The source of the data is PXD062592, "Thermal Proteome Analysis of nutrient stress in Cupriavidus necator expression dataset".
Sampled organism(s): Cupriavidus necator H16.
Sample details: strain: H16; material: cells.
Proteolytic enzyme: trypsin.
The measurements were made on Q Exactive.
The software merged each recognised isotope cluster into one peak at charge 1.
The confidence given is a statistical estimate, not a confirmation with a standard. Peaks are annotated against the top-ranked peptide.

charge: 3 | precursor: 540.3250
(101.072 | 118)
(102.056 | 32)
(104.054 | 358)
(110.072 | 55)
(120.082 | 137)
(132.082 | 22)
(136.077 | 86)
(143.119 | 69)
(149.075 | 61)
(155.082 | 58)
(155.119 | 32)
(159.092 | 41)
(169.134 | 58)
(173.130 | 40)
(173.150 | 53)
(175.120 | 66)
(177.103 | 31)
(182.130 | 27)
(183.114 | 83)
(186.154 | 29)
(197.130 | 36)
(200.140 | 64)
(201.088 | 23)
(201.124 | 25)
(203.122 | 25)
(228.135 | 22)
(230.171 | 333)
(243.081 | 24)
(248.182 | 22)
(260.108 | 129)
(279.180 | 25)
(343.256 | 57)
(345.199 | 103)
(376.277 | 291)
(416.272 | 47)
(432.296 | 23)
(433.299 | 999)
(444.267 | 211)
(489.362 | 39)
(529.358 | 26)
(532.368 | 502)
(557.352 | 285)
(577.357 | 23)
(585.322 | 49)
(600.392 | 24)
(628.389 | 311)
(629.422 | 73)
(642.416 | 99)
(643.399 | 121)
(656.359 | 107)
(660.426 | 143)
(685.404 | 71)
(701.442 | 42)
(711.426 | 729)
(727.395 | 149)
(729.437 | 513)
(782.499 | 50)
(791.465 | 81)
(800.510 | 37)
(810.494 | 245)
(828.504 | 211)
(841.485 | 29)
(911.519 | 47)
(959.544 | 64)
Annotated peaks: y1 at 376.28, y2 at 433.30, y3 at 532.37, y4 at 660.43, y5 at 791.47, b1 at 345.20, b2 at 444.27, b3 at 557.35, b4 at 628.39, b5 at 729.44, b6 at 828.50, b7 at 959.54, y4-H2O at 642.42, y4-NH3 at 643.40, b5-H2O at 711.43, b6-H2O at 810.49, a2 at 416.27, a3 at 529.36, a4 at 600.39, a5 at 701.44, a6 at 800.51, internal TV-CO at 173.13, internal TV-H2O at 183.11, internal QV-CO at 200.14, internal TV at 201.12, internal QV at 228.14, internal MQ at 260.11, immonium Q at 101.07, immonium M at 104.05, tag ion at 230.17
Interpretation: [TMT6plex]-DVLATVMQVGK[TMT6plex]
Confidence: near certain, 99%
Mods: a TMT 6/10/11-plex tag on the N-terminus and a TMT 6/10/11-plex tag on K11
Molecular formula: C66[13C]8H129N15[15N]2O20S
Theoretical neutral mass: 1617.9530 Da
Backbone bonds with an ion: 10 of 10
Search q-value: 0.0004
Protein match: 3-hydroxyacyl-CoA dehydrogenase (H16_A1526, Q0KBG3)
Location: 451-461
Taxon: Cupriavidus necator
Observed mass: 1617.953 Da
Order not fixed by the main ion series: none